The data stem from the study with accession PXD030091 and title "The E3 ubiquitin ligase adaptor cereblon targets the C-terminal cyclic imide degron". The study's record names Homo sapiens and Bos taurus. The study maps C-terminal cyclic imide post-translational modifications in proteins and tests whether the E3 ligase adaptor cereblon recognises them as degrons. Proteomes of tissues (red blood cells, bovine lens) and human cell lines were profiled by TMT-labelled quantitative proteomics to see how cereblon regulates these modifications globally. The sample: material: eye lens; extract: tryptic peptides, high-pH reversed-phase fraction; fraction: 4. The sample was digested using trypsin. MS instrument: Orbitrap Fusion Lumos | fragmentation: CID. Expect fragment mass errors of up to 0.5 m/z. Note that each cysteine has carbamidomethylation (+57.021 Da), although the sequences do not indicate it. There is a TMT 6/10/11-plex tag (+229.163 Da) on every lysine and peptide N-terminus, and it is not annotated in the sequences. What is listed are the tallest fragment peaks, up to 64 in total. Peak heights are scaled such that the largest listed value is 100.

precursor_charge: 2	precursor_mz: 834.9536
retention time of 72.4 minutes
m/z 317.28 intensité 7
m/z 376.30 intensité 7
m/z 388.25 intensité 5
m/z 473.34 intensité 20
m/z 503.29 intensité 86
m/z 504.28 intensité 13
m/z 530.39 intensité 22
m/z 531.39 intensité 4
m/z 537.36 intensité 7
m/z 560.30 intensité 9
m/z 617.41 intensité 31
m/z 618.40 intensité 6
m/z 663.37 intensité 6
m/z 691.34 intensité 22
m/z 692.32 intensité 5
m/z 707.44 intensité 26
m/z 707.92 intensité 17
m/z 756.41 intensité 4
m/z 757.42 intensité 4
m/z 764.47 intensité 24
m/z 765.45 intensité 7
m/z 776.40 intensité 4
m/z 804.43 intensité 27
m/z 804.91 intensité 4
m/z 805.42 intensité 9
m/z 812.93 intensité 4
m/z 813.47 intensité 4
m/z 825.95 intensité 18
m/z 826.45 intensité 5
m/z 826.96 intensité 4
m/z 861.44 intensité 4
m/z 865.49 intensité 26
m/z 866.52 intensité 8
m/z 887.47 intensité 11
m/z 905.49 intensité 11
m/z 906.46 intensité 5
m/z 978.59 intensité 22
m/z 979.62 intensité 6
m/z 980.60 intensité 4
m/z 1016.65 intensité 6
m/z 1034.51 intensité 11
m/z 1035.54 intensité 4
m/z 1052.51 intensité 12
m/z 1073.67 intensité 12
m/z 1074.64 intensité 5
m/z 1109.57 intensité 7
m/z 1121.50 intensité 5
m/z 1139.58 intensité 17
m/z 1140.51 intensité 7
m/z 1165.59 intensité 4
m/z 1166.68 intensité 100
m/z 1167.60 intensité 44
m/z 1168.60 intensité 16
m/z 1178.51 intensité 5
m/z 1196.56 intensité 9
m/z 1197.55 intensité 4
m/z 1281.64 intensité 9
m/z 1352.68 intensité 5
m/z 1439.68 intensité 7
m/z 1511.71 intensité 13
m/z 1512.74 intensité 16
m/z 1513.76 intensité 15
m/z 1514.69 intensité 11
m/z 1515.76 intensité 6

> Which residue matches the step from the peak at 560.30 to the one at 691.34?
Spacing 131.04 -> methionine (M), residue mass 131.04.

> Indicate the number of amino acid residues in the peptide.
It has 12 residues.

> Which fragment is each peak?
y1 at 376.30 | y2 at 473.34 | y3 at 530.39 | y4 at 617.41 | y5 at 764.47 | y6 at 865.49 | y7 at 978.59 | y8 at 1109.57 | y9 at 1166.68 | y10 at 1281.64 | y11 at 1352.68 | b1 at 317.28 | b2 at 388.25 | b3 at 503.29 | b4 at 560.30 | b5 at 691.34 | b6 at 804.43 | b7 at 905.49 | b8 at 1052.51 | b9 at 1139.58 | b10 at 1196.56 | b7-H2O at 887.47 | b8-H2O at 1034.51 | b9-H2O at 1121.50 | b10-H2O at 1178.51 | a5 at 663.37 | a6 at 776.40 | parent-H2O++ at 825.95 | b3 isotope at 504.28 | y3 isotope at 531.39 | y4 isotope at 618.40 | b5 isotope at 692.32 | y5 isotope at 765.45 | y6 isotope at 866.52 | b7 isotope at 906.46 | y7 isotope at 979.62 | b9 isotope at 1140.51 | y9 isotope at 1167.60 | b10 isotope at 1197.55

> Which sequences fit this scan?
SADGMLTFSGPK
Conf.: 99%

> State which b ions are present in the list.
b1, b2, b3, b4, b5, b6, b7, b8, b9 and b10.

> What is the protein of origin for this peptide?
Alpha-crystallin A chain (CRYAA, P02470, Bos taurus), residues 134 to 145.

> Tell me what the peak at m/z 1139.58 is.
The identity of the m/z 1139.58 peak is b9: the first 9 residues (SADGMLTFS), charge 1+.

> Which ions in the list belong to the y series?
y1, y2, y3, y4, y5, y6, y7, y8, y9, y10 and y11.